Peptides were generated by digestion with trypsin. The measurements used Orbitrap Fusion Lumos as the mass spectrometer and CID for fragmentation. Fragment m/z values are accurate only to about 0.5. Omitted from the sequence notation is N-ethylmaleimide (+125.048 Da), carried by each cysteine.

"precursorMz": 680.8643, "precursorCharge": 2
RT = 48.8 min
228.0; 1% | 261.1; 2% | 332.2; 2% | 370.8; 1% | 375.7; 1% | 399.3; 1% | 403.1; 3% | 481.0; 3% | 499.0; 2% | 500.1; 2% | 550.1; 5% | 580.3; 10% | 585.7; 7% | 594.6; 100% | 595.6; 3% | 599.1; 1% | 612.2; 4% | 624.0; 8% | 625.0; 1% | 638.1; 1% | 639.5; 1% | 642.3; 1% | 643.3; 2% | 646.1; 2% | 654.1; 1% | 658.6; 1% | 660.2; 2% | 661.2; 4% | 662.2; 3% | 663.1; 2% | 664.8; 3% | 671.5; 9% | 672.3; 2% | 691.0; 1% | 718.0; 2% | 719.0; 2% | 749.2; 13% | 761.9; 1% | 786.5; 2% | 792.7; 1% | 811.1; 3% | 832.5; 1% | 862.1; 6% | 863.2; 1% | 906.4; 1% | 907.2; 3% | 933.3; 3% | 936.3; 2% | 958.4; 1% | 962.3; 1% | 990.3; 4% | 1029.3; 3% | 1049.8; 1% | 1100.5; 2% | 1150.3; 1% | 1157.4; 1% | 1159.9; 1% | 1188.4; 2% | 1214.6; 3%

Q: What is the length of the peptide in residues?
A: The peptide is 15 residues long.

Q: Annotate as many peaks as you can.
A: 261.1 is y3 +GGK | 403.1 is y5 +AA | 550.1 is y6 +F | 749.2 is y8 +AQ | 862.1 is y9 +I | 933.3 is y10 +A | 1188.4 is y13 +PAS | 594.6 is y13^2 | 499.0 is b6 | 612.2 is b7 +I | 811.1 is b9 +AQ | 1029.3 is b11 +FA | 1100.5 is b12 +A | 1214.6 is b14 +GG | 660.2 is y7-H2O | 661.2 is y7-NH3 | 481.0 is b6-H2O | 671.5 is precursor-H2O^2 | 863.2 is y9 iso1

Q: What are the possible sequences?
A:
  ATPASAIAQFAAGGK	0.99

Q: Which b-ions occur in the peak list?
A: b6, b7, b9, b11, b12 and b14.